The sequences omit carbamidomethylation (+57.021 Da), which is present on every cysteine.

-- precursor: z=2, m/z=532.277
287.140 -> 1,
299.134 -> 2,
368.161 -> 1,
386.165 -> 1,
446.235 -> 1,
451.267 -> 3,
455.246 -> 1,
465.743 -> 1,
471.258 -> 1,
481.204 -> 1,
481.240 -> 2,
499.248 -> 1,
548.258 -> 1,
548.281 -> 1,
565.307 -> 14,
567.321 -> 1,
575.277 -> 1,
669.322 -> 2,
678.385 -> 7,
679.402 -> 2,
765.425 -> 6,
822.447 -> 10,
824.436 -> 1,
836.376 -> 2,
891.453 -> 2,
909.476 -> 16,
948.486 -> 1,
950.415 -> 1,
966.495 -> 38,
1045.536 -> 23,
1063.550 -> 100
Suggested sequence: PGSGSINYLR
How sure: near certain, 99%
Elemental formula: C46H74N14O15
Calculated monoisotopic mass: 1062.5458 Da
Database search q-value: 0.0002
Protein's organism: Akkermansia muciniphila
Observed mass: 1062.539 Da
Termini: one end was not made by the enzyme
Order taken from the database: Y8-R10
Annotation:
b4: 299.134
b5: 386.165
y8-H2O^2: 446.235
y3: 451.267
y8^2: 455.246
a6: 471.258
b6-H2O: 481.240
b6: 499.248
y4-NH3: 548.281
y4: 565.307
y5: 678.385
y6: 765.425
y7: 822.447
y8: 909.476
y9-H2O: 948.486
y9: 966.495
parent: 1063.550

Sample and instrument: Origin (species): Akkermansia muciniphila ATCC BAA-835. Sample details: strain: ATCC BAA-835; treatment: monoculture; medium: BHI base medium; material: cell pellet; time: 24 h. Digestion was done with trypsin. Acquisition was done on timsTOF Pro.